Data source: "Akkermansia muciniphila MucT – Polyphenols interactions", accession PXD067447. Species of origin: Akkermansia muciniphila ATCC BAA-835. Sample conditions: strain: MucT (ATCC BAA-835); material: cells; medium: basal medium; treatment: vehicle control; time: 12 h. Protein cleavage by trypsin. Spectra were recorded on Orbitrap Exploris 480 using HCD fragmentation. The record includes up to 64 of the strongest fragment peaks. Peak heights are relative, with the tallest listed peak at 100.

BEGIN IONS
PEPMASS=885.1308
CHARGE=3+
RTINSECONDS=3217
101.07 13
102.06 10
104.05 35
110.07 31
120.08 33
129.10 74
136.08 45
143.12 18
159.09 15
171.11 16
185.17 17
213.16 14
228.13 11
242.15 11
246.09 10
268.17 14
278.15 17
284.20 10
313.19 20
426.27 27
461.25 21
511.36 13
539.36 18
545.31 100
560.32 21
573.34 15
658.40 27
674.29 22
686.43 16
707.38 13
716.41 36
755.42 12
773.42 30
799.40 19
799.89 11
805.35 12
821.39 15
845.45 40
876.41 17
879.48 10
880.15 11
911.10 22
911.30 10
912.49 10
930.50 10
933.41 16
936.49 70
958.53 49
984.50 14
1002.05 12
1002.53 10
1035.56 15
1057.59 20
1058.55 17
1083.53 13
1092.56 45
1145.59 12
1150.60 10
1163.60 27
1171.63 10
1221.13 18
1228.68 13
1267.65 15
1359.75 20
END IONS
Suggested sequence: LGIAALFPKEMGMMAGVYDIPGIMK
P(correct): 99%
Lower-ranked matches: nothing close
PTMs: none; Elemental formula: C121H197N27O31S4; Precursor error: +5.8 ppm; Bond coverage: 14 of 24; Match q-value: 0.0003; Source protein: Uncharacterized protein (Amuc_0513, B2UNY1); Observed mass: 2652.371 Da; Order taken from the database: L1-G2, P8-G12, P21-I23, M24-K25
Assigned peaks: y5 (545.31); y1-H2O (129.10); y8 (936.49); y10 (1092.56); imm. Y (136.08); imm. M (104.05); imm. F (120.08); y7 (773.42); y6 (658.40); y11 (1163.60); b5 (426.27); internal-GIAA (313.19); b6 (539.36); a2 (143.12); y2 (278.15); b7 (686.43); b2 (171.11); y9 (1035.56); internal-IPG (268.17); b12 (1228.68); a6 (511.36); y7-H2O (755.42); internal-GIA (242.15); internal-AGV (228.13); imm. E (102.06); b3 (284.20)
Likely interfering peptide: MNIGVLNSGGDSPGLNAVIEGVVGAASR/3 at m/z 885.45, with b2 (246.09); y5 (461.25); y6 (560.32); y8 (716.41); y9 (845.45); y10 (958.53)